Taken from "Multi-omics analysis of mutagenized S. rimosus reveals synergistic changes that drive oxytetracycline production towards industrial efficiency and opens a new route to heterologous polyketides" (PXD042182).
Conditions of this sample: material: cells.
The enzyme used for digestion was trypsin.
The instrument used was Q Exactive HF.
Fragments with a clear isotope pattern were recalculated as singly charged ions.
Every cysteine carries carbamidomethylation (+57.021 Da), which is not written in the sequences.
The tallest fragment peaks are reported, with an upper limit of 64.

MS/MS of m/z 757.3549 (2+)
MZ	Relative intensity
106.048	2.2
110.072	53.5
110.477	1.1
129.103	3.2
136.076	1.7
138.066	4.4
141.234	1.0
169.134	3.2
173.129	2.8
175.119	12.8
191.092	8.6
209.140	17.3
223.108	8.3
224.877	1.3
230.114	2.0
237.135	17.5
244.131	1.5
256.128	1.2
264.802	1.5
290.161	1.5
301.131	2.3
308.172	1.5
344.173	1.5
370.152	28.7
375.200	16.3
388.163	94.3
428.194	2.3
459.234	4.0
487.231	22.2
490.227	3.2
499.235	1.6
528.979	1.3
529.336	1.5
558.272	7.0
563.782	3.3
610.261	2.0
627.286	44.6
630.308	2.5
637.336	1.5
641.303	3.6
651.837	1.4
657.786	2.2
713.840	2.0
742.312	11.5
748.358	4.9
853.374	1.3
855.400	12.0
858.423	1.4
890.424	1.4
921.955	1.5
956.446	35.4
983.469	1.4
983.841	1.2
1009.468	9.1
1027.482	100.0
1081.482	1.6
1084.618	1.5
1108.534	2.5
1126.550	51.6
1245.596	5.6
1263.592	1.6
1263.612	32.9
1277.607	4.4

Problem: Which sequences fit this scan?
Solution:
1. SYHVATLDHDAER, 0.99

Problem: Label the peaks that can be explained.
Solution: y(1) = 175.119 | y(3) = 375.200 | y(4) = 490.227 | y(5) = 627.286 | y(6) = 742.312 | y(7) = 855.400 | y(8) = 956.446 | y(9) = 1027.482 | y(10) = 1126.550 | y(10)²⁺ = 563.782 | y(11) = 1263.612 | y(12)²⁺ = 713.840 | b(3) = 388.163 | b(4) = 487.231 | b(5) = 558.272 | y(5)-NH3 = 610.261 | y(9)-H2O = 1009.468 | y(10)-H2O = 1108.534 | y(11)-H2O = 1245.596 | b(3)-H2O = 370.152 | b(6)-H2O = 641.303 | a(2) = 223.108 | a(4) = 459.234 | parent-H2O²⁺ = 748.358 | int HV-CO = 209.140 | int HV = 237.135 | int YH = 301.131 | int HVA = 308.172 | imm. H = 110.072 | imm. Y = 136.076

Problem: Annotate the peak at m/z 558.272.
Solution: The signal at m/z 558.272 corresponds to b(5), namely the first 5 residues (SYHVA), charge 1+.

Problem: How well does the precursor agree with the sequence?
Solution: Theory gives m/z 757.3551; the error is then -0.3 ppm.

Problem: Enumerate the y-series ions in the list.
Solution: y1, y3, y4, y5, y6, y7, y8, y9, y10, y11 and y12.

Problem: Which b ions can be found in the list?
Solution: b3, b4 and b5.